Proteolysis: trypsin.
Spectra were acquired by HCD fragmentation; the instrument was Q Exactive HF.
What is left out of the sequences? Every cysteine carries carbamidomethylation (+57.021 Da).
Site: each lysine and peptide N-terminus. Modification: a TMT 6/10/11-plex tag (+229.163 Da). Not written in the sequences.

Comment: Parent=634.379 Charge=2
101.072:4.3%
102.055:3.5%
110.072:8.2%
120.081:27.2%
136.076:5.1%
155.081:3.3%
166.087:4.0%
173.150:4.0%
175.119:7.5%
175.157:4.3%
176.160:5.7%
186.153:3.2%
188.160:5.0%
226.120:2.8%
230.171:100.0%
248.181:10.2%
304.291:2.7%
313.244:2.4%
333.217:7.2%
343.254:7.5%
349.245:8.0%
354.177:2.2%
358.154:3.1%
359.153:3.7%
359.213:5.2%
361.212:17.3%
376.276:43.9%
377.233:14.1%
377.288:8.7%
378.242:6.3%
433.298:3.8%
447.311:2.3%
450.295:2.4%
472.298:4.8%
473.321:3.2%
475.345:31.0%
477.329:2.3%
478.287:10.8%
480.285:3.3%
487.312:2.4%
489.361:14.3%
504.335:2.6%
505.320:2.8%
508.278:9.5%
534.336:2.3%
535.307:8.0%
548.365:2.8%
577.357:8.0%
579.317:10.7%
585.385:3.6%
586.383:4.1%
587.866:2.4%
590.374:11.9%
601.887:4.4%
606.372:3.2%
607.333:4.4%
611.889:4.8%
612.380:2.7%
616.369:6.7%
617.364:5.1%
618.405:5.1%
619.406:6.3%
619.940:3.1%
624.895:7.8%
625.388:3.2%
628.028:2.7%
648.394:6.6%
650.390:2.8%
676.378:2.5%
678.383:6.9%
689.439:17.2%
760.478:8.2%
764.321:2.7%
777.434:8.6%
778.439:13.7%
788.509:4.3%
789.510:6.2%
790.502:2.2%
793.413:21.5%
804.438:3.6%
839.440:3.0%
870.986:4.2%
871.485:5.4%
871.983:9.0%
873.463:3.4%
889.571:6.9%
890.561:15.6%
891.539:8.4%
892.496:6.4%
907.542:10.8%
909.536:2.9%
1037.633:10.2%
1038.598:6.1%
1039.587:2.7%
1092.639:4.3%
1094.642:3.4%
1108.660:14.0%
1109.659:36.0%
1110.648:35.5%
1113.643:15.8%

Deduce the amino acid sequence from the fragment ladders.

With m/z 634.379 and charge 2+, the precursor has a neutral mass of 1266.743 Da.

The y-ion series, read from the C-terminus, with a start of 19.018 (water plus a proton):
y1 376.276: +357.258 = K(+229.16)
y2 475.345: +99.069 = V
y3 590.374: +115.029 = D
y4 689.439: +99.065 = V
y5 760.478: +71.039 = A
y6 907.542: +147.064 = F
Interval from the last y ion to the full peptide (MH+): 360.21 = M with the terminal +229.16

Series: b; read from: N-terminus; start: a proton (1.007):
b1 361.212: +360.205 = M with the terminal +229.16
b2 508.278: +147.066 = F
b3 579.317: +71.039 = A
b4 678.383: +99.066 = V
b5 793.413: +115.030 = D
b6 892.496: +99.083 = V
What is left from the last b ion to MH+ less water: 357.24 = K(+229.16)

We match the spectrum to MFAVDVK, calculated mass 1266.741 Da.

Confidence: confident, 99%
Explained peaks: 120.08 -> immonium F | 230.17 -> intact tag | 333.22 -> a1 | 361.21 -> b1 | 376.28 -> y1 | 475.35 -> y2 | 480.29 -> a2 | 508.28 -> b2 | 579.32 -> b3 | 590.37 -> y3 | 650.39 -> a4 | 678.38 -> b4 | 689.44 -> y4 | 760.48 -> y5 | 793.41 -> b5 | 892.50 -> b6 | 907.54 -> y6
Apparently also in the isolation window: FTVAELK (2+, m/z 633.40): 478.29 -> b2 | 489.36 -> y2 | 577.36 -> b3 | 618.41 -> y3 | 648.39 -> b4 | 777.43 -> b5 | 788.51 -> y5